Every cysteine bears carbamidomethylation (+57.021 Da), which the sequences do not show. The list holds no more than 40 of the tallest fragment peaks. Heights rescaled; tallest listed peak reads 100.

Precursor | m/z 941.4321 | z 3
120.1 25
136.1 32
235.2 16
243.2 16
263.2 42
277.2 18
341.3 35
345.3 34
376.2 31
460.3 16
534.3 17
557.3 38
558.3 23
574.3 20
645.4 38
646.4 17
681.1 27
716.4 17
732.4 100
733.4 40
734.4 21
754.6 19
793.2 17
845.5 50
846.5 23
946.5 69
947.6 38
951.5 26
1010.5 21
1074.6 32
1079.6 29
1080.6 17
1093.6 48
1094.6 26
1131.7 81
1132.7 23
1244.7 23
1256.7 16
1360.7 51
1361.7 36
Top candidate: SGIM(ox)ESIFEPDQTDYFTISANDLGR (near certain, 99%)
Mods: oxidation on M4
Molecular formula: C122H184N30O45S
Theoretical neutral mass: 2821.2753 Da
Cleavages seen: 11 of 24
Protein match: PLAT domain-containing protein (A0A913YSR0)
Protein positions: 1056-1080
Protein's organism: Exaiptasia diaphana
Residues the ladder does not order: S1-E5, S6-E9, P10-D14, L23-R25
Explained peaks: y_7 732.4, y_9 946.5, y_8 845.5, y_10 1093.6, y_7 M+1 733.4, y_9 M+1 947.6, y_6 645.4, y_5-NH3 557.3, y_3 345.3, Y immonium 136.1, a_10 1079.6, y_10 M+1 1094.6, F immonium 120.1, y_8 M+1 846.5, b_9 1010.5, y_5 574.3, y_6 M+1 646.4, b_5 534.3, b_7-H2O 716.4, y_11 1256.7, y_4 460.3

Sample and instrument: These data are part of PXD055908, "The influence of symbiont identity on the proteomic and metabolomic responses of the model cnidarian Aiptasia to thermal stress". The sample was prepared from Exaiptasia diaphana. Sample details: material: host tissue fraction (symbionts removed). The digesting enzyme was trypsin. Spectra were acquired by HCD fragmentation; the instrument was Orbitrap Fusion Lumos. Expect fragment mass errors of up to 0.5 m/z.